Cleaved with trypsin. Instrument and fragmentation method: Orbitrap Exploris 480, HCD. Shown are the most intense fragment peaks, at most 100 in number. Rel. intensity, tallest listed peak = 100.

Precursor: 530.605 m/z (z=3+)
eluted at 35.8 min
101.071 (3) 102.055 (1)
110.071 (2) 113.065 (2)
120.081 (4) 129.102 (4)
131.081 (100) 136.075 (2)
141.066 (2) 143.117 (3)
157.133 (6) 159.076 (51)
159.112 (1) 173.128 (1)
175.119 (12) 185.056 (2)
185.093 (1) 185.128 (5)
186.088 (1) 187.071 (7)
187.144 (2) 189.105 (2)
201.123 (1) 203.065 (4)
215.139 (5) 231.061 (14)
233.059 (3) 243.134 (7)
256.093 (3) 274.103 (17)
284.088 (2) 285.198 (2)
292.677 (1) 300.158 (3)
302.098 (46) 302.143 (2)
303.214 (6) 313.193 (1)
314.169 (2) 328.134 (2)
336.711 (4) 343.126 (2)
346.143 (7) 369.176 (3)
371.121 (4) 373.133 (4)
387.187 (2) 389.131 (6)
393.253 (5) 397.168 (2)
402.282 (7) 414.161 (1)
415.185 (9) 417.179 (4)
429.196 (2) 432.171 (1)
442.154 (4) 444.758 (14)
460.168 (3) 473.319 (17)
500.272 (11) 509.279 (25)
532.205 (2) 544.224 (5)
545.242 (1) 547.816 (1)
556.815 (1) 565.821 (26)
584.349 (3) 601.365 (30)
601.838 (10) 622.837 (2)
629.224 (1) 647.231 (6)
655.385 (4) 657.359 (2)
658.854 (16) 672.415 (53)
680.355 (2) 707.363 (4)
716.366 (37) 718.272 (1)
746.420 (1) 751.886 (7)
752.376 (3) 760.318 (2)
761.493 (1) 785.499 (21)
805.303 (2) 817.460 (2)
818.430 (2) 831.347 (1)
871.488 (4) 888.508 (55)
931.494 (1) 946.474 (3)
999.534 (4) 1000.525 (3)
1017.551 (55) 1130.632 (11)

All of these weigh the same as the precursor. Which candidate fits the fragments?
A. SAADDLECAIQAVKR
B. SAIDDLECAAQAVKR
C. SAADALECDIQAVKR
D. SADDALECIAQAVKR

The answer is SADDALECIAQAVKR, option D.

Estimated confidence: very high, 99%
Peak labels:
- 131.081: a2
- 888.508: y8
- 1017.551: y9
- 672.415: y6
- 159.076: b2
- 302.098: internal-ADD
- 716.366: y13^2+
- 565.821: y10^2+
- 509.279: y9^2+
- 785.499: y7
- 274.103: b3
- 473.319: y4
- 658.854: y12^2+
- 444.758: y8^2+
- 231.061: internal-DD
- 175.119: y1
- 500.272: y9-18^2+
- 1130.632: y10
- 415.185: internal-DDAL
- 346.143: internal-LEC
- 187.071: internal-AD
- 402.282: y3
- 751.886: y14^2+
- 243.134: internal-LE
- 157.133: internal-AL-28
- 389.131: b4
- 303.214: y2
- 185.128: internal-AL
- 393.253: y7^2+
- 215.139: internal-LE-28
- 999.534: y9-18
- 371.121: b4-18
- 417.179: internal-ALEC
- 707.363: y13-18^2+
- 336.711: y6^2+
- 655.385: y6-17
- 442.154: b5-18
- 203.065: internal-DD-28
- 871.488: y8-17
- 373.133: internal-ADDA
- 460.168: b5
- 1000.525: y9-17
- 584.349: y5-17
- 256.093: b3-18
- 101.071: Imm-Q
- 233.059: internal-EC
- 141.066: b2-18
- 429.196: internal-DALE
- 314.169: internal-ALE
- 328.134: internal-LEC-18
- 805.303: b8
- 292.677: y5-17^2+
- 102.055: Imm-E
- 556.815: y10-18^2+
- 432.171: a5